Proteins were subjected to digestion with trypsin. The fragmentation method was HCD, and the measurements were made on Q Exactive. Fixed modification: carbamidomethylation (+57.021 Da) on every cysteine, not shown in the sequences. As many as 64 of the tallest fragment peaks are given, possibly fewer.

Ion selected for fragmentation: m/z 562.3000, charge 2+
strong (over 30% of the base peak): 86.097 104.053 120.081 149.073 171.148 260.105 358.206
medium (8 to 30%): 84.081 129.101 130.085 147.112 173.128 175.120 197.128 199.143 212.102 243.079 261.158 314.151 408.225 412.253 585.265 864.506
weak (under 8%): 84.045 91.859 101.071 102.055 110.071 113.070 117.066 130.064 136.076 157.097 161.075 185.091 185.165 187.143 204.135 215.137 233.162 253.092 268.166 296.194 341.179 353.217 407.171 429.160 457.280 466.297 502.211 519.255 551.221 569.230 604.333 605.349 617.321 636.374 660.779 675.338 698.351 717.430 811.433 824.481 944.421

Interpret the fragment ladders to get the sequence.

The precursor ion (m/z 562.3000, charge 2+) has a neutral mass of 1122.585 Da.

The y ladder begins at 19.018 (water plus a proton) and is read from the C-terminus:
y1 147.112: +128.094 = K
y2 261.158: +114.046 = N
y3 358.206: +97.048 = P
y4 457.280: +99.074 = V
y5 604.333: +147.053 = F
y6 717.430: +113.097 = L/I
y7 864.506: +147.076 = F
From the final y ion to the full peptide (MH+): 259.09 = a gap (could be C(+57.02) + V, or M + Q, in either order)

b series, read from the N-terminus, beginning at a proton (1.007):
b2 260.105: +259.098 = a gap (could be C(+57.02) + V, or M + Q, in either order)
b3 407.171: +147.066 = F

From these steps alone: [259.098]FLFVPNK. L = Leu or Ile.

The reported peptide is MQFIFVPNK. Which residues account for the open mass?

- MQ: calculated 259.099, observed 259.098
The peptide's calculated mass is 1122.590 Da.

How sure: 0.99
Peak identities: {"Imm-Q-NH3": 84.045, "Imm-K-NH3": 84.081, "Imm-L/I": 86.097, "Imm-Q": 101.071, "Imm-M": 104.053, "Imm-F": 120.081, "y1-H2O": 129.101, "y1-NH3": 130.085, "y1": 147.112, "internal VP": 197.128, "internal PN": 212.102, "b2-NH3": 243.079, "b2": 260.105, "y2": 261.158, "y3-NH3": 341.179, "y3": 358.206, "b3": 407.171, "internal FIF": 408.225, "y4": 457.280, "y5": 604.333, "y6": 717.430, "y7": 864.506}